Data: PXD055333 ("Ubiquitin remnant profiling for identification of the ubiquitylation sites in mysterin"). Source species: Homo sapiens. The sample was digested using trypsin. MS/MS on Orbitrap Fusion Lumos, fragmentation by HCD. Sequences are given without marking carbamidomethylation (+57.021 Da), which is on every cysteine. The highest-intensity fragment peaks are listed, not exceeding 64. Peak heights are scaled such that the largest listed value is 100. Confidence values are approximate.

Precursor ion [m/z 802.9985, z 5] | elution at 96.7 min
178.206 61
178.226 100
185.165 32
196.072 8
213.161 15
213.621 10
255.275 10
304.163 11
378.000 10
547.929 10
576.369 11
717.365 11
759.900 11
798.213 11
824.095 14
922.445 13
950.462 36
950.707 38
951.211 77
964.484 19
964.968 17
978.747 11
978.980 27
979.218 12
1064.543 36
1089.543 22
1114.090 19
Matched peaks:
- y2, 304.163
- y15++, 964.484
- y17++, 1064.543
- b2, 213.161
- a2, 185.165
Best candidate: VLDAESMHDCVSVVK[+114.0429]VSIVNHLEFLRDEELEER, uncertain, 60%
Precursor neutral mass: 4009.956 Da